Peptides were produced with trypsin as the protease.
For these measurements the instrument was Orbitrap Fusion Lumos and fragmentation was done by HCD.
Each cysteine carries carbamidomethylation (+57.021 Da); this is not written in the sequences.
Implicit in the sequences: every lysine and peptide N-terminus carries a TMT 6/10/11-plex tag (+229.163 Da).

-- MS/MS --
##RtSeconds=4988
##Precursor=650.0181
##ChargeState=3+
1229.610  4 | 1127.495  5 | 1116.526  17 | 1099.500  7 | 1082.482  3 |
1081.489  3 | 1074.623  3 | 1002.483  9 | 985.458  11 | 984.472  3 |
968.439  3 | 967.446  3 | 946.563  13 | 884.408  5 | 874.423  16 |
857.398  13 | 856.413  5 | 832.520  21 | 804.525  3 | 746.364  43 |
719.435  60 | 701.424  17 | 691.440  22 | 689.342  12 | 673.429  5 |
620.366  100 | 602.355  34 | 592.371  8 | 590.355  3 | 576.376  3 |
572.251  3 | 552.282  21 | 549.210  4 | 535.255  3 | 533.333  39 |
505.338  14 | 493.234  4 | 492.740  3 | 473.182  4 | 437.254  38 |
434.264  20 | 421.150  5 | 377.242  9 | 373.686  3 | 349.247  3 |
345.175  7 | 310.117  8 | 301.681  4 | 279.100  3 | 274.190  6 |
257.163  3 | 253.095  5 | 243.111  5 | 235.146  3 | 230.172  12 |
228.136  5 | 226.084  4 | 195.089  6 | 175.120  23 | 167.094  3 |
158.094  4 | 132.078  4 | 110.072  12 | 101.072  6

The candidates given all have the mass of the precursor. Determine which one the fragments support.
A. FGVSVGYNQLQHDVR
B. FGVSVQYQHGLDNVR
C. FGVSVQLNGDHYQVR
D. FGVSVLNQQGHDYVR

The answer is FGVSVLNQQGHDYVR, option D. b and y ions with a match: 8 for A, 8 for B, 10 for C and 20 for D.

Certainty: 99%
Peak labels:
101.072  immonium Q
110.072  immonium H
158.094  y1-NH3
167.094  internal-GH-CO
175.120  y1
195.089  internal-GH
228.136  internal-LN
230.172  whole tag
243.111  internal-NQ
253.095  internal-HD
257.163  y2-NH3
274.190  y2
279.100  internal-DY
310.117  internal-GHD
345.175  y5(2+)
349.247  a1
373.686  y6(2+)
377.242  b1
434.264  b2
437.254  y3
473.182  internal-GHDY
492.740  y8-H2O(2+)
493.234  y8-NH3(2+)
505.338  a3
533.333  b3
535.255  y4-NH3
552.282  y4
592.371  a4
602.355  b4-H2O
620.366  b4
689.342  y5
691.440  a5
701.424  b5-H2O
719.435  b5
746.364  y6
804.525  a6
832.520  b6
856.413  y7-H2O
857.398  y7-NH3
874.423  y7
946.563  b7
984.472  y8-H2O
985.458  y8-NH3
1002.483  y8
1074.623  b8
1099.500  y9-NH3
1116.526  y9
1229.610  y10